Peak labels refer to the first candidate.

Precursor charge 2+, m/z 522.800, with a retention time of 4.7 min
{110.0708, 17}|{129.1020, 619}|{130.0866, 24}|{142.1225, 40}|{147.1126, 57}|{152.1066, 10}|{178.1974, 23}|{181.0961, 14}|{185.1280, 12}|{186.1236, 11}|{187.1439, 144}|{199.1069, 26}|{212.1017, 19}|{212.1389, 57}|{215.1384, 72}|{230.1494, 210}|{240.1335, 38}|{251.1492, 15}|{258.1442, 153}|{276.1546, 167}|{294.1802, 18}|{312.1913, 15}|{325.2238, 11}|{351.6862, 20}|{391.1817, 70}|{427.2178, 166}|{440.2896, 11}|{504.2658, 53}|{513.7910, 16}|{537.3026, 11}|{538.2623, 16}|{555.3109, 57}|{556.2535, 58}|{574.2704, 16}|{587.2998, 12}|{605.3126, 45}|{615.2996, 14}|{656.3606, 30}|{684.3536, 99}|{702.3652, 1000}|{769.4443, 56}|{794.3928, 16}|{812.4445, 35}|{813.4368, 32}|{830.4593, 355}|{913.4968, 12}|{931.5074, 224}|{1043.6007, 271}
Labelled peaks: y1 = 147.1126 | y2 = 276.1546 | y3 = 391.1817 | y4 = 504.2658 | y5 = 605.3126 | y6 = 702.3652 | y6^2 = 351.6862 | y7 = 830.4593 | y8 = 931.5074 | b2 = 215.1384 | b4 = 440.2896 | b7 = 769.4443 | y1-18 = 129.1020 | y1-17 = 130.0866 | y2-18 = 258.1442 | y5-18 = 587.2998 | y6-18 = 684.3536 | y7-18 = 812.4445 | y7-17 = 813.4368 | y8-18 = 913.4968 | b3-18 = 325.2238 | a2 = 187.1439 | precursor-18^2 = 513.7910 | int. PT-18 = 181.0961 | int. PT = 199.1069 | int. TK-18 = 212.1389 | int. TK = 230.1494 | int. PTI-18 = 294.1802 | int. PTI = 312.1913 | int. PTID = 427.2178
ID: ITKPTIDEK
Reliability: high, 99%
PTMs: none; Intensity explained: 85%; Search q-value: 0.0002; Neutral mass: 1043.585 Da

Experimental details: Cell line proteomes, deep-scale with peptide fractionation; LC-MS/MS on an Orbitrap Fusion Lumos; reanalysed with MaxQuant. Proteins were proteolysed with trypsin. Measured on Orbitrap Fusion Lumos.